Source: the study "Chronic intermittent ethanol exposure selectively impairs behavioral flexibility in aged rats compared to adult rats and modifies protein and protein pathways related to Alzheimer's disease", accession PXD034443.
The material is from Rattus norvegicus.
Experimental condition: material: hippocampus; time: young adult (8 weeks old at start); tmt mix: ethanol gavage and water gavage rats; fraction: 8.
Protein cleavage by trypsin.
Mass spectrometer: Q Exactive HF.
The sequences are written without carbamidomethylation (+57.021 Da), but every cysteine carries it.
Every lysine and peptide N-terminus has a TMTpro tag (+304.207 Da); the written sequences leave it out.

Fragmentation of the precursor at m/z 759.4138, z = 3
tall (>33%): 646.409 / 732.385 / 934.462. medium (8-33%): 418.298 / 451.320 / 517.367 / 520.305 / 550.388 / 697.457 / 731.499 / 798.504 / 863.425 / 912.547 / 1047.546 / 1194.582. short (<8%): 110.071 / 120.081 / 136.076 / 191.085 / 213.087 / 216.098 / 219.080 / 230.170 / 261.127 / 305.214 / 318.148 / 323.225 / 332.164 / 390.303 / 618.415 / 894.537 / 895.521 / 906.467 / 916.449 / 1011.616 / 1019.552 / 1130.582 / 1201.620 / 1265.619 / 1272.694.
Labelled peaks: y(1) +K = 451.320; y(2) +V = 550.388; y(3) +F = 697.457; y(4) +T = 798.504; y(5) +N = 912.547; y(6) +V = 1011.616; b(2) +SQ = 520.305; b(4) +PD = 732.385; b(5) +M = 863.425; b(6) +A = 934.462; b(7) +I = 1047.546; b(8) +M[Oxidation] = 1194.582; b(9) +A = 1265.619; y(5)-H2O = 894.537; y(5)-NH3 = 895.521; b(6)-H2O = 916.449; b(8)-CH4SO = 1130.582; b(9)-CH4SO = 1201.620; a(6) = 906.467; a(7) = 1019.552; int(M[Oxidation]A-CO) = 191.085; int(PD) = 213.087; int(NT) = 216.098; int(M[Oxidation]A) = 219.080; int(IM[Oxidation]) = 261.127; int(M[Oxidation]AV) = 318.148; int(AIM[Oxidation]) = 332.164; imm. F = 120.081; whole tag = 305.214
Likeliest peptide: SQPDMAIM[Oxidation]AVNTFVK
Estimated confidence: 0.99
Monoisotopic mass: 2275.2202 Da; Explained intensity: 68%; Bond coverage: 12 of 14; Protein's organism: Rattus norvegicus; Measured neutral mass: 2275.220 Da; Order taken from the database: S1-Q2, P3-D4